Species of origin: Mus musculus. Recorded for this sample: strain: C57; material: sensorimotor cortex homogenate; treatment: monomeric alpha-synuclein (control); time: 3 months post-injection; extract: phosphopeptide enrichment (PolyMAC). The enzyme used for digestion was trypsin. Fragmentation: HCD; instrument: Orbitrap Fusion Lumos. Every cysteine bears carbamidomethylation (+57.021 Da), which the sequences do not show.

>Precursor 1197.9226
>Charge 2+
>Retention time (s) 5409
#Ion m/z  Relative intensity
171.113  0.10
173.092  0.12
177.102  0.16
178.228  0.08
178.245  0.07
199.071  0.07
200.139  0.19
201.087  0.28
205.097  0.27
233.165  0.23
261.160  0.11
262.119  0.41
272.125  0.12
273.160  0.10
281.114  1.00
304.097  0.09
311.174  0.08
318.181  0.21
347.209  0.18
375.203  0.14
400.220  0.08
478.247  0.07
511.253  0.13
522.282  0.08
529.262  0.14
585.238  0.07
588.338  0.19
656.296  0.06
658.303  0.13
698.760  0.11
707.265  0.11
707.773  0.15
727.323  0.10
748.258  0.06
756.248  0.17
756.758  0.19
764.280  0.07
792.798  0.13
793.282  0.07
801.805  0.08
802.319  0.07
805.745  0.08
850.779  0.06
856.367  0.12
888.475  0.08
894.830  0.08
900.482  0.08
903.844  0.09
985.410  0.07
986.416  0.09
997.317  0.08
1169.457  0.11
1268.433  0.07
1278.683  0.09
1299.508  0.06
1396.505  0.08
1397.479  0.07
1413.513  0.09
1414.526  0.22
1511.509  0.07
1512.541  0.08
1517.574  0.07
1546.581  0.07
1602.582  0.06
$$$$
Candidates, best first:
1. AEAKEES[+79.9663]EES[+79.9663]DEDMGFGLFD 99%
Elemental formula: C93H137N21O47P2S
Monoisotopic mass: 2393.8172 Da
Share of listed intensity explained: 39%
Backbone bonds with an ion: 6 of 19
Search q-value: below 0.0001
From protein: Large ribosomal subunit protein uL10 (Rplp0, P14869)
Taxon: Mus musculus
Fragment annotation:
m/z 173.092: a2+
m/z 201.087: b2+
m/z 262.119: internal GFG
m/z 272.125: b3+
m/z 281.114: y2+
m/z 304.097: internal DMG
m/z 318.181: internal FGL
m/z 375.203: internal GFGL
m/z 400.220: b4+
m/z 511.253: b5-H2O+
m/z 529.262: b5+
m/z 658.303: b6+
m/z 727.323: b7-H3PO4+
m/z 856.367: b8-H3PO4+
m/z 985.410: b9-H3PO4+
m/z 1511.509: b13-H3PO4+